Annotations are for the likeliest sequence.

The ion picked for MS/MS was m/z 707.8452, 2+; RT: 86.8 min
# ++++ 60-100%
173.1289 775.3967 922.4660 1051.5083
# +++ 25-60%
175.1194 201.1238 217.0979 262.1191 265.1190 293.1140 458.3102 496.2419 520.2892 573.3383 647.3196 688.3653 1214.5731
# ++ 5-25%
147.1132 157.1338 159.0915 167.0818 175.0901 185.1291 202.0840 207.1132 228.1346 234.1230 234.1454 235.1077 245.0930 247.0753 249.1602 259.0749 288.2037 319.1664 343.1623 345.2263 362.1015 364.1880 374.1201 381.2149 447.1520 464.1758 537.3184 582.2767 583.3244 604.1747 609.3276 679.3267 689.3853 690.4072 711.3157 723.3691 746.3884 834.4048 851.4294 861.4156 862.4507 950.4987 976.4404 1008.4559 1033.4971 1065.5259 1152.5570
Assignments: 175.12 is y1; 345.23 is y3; 458.31 is y4; 573.34 is y5; 688.37 is y6; 775.40 is y7; 922.47 is y8; 1051.51 is y9; 1214.57 is y10; 201.12 is b2; 364.19 is b3; 1033.50 is y9-H2O; 173.13 is a2; 157.13 is internal LA-CO; 185.13 is internal LA; 207.11 is internal FS-CO; 217.10 is internal FS-H2O; 235.11 is internal FS; 265.12 is internal YE-CO; 293.11 is internal YE
Peptide candidates:
  SLYEFSN[Deamidated]DLAVR (99%)
Molecular formula: C63H95N15O22
Calculated monoisotopic mass: 1413.6776 Da
Explained intensity: 56%
Source protein: Serpin-7 (100272173, C0J8F8)
Protein positions: 33-44
Neutral mass: 1413.676 Da

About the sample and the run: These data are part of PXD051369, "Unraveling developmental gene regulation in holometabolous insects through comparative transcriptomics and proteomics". The sample originates from Bombyx mori. Recorded for this sample: material: whole animal; time: pupa, day 3 post-pupation; stage: pupa. Digestion was done with trypsin. Precursors were fragmented using HCD; instrument: Orbitrap Exploris 480.